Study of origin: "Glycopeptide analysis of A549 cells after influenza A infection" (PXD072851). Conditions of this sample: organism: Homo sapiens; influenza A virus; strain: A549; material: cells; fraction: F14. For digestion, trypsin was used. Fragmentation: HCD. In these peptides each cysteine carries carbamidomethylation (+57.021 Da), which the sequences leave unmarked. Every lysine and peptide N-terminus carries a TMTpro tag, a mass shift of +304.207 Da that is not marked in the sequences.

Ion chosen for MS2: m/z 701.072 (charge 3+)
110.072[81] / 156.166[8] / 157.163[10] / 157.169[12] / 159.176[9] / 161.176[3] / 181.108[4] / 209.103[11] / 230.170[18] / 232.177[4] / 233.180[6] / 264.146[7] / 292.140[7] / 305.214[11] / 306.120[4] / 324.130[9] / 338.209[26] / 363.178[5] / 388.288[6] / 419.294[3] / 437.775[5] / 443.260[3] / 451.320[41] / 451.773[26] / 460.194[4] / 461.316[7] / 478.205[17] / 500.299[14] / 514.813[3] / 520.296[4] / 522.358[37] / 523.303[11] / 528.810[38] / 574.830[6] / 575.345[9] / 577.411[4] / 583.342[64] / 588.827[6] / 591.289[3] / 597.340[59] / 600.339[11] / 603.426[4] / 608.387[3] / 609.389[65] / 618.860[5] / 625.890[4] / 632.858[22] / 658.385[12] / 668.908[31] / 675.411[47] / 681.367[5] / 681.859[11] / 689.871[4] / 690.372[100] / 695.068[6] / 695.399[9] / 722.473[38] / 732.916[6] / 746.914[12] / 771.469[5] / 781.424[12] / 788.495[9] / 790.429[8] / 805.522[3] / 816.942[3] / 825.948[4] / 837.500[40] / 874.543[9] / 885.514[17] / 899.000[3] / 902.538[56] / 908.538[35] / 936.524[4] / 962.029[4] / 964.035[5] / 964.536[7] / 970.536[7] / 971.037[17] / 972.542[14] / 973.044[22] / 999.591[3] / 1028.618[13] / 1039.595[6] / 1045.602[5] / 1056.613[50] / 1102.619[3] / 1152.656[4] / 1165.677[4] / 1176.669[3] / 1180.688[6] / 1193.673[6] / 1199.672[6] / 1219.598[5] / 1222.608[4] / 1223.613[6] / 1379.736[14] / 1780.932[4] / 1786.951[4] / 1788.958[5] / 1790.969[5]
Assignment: RVDINPGHADLSAK (weak) / RVDLNPGHADLSAK (weak)
Leucine and isoleucine cannot be told apart here.
Ions assigned (first sequence):
* 451.32 = y1
* 522.36 = y2
* 609.39 = y3
* 722.47 = y4
* 837.50 = y5
* 908.54 = y6
* 1045.60 = y7
* 523.30 = y7^2+
* 1102.62 = y8
* 1199.67 = y9
* 600.34 = y9^2+
* 461.32 = b1
* 675.41 = b3
* 338.21 = b3^2+
* 788.50 = b4
* 902.54 = b5
* 451.77 = b5^2+
* 999.59 = b6
* 500.30 = b6^2+
* 1056.61 = b7
* 528.81 = b7^2+
* 1193.67 = b8
* 597.34 = b8^2+
* 632.86 = b9^2+
* 1379.74 = b10
* 690.37 = b10^2+
* 746.91 = b11^2+
* 790.43 = b12^2+
* 825.95 = b13^2+
* 658.39 = b3-NH3
* 771.47 = b4-NH3
* 885.51 = b5-NH3
* 443.26 = b5-NH3^2+
* 1039.60 = b7-NH3
* 520.30 = b7-NH3^2+
* 588.83 = b8-NH3^2+
* 681.37 = b10-H2O^2+
* 681.86 = b10-NH3^2+
* 781.42 = b12-H2O^2+
* 816.94 = b13-H2O^2+
* 874.54 = a5
* 1028.62 = a7
* 1165.68 = a8
* 695.07 = parent-H2O^3+
* 695.40 = parent-NH3^3+
* 181.11 = HA-CO internal
* 209.10 = HA internal
* 292.14 = PGH internal
* 324.13 = HAD internal
* 363.18 = PGHA internal
* 478.21 = PGHAD internal
* 591.29 = PGHADL internal
* 110.07 = imm(H)
* 305.21 = whole tag